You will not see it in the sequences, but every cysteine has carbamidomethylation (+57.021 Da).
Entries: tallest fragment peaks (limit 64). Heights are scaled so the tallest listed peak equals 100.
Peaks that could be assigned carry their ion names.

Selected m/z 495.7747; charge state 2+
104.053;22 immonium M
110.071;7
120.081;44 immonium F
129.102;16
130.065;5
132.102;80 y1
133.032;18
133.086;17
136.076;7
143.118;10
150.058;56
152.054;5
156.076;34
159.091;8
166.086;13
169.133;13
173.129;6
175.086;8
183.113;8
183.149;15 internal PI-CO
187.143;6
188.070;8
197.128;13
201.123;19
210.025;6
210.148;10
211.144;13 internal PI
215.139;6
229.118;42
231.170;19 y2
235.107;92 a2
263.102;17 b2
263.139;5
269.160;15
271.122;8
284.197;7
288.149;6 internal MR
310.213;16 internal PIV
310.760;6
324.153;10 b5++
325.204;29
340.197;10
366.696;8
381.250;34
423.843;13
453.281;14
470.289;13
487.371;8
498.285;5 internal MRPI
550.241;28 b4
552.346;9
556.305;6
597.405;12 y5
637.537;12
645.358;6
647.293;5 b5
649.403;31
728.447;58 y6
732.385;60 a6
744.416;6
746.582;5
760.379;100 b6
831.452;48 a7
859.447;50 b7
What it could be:
1. DFMRPIVL [99%]
Theoretical neutral mass: 989.5368 Da
Mass error: -2.0 ppm
Bonds covered: 6 of 7
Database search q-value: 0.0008
Source protein: Cullin-5 (CUL5, Q93034)
Protein positions: 20-27
Taxon: Homo sapiens
Order not shown by the fragments: D1-F2

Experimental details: The sample comes from Homo sapiens. Sarkosyl-insoluble filaments were extracted from cortex of individuals with FTLD-TDP Type C and analysed by chymotryptic peptide mass spectrometry. The aim was to identify the proteins that make up the filaments, including ANXA11 together with TDP-43. Runs are STAGE-tip peptide fractions from two individuals. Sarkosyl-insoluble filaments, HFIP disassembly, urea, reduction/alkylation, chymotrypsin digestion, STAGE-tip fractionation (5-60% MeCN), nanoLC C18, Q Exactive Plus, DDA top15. Sample details: material: prefrontal cortex, sarkosyl-insoluble filament extract; clinical group: FTLD-TDP type C; extract: sarkosyl-insoluble, chymotrypsin digest; fraction: 1. The protein sample was treated with chymotrypsin for digestion. Spectra from Q Exactive Plus, fragmentation method HCD.